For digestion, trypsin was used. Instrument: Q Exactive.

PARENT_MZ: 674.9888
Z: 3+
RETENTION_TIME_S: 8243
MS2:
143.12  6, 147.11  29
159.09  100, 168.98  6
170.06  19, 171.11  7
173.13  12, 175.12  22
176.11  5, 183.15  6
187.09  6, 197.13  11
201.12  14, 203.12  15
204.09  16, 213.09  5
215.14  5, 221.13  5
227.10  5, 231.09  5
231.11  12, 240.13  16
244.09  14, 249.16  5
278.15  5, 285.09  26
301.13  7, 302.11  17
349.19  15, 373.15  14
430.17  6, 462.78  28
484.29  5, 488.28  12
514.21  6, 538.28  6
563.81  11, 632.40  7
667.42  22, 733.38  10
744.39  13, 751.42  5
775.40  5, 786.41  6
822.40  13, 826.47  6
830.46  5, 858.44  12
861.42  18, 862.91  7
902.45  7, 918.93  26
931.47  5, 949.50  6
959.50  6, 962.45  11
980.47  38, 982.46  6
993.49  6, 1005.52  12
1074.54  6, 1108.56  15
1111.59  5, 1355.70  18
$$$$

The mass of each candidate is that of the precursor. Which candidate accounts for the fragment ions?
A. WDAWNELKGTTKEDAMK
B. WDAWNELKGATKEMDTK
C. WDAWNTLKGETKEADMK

Answer: A
Counting the matched b and y ions gives 10 for A, 7 for B and 7 for C.

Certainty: 99%
Identified fragments: y1 = 147.11, imm(W) = 159.09, y2 = 278.15, b2 = 302.11, y3 = 349.19, b3 = 373.15, int. WNE = 430.17, y7 = 822.40, y15²⁺ = 861.42, y16²⁺ = 918.93, y9-H2O = 962.45, y9 = 980.47, y10 = 1108.56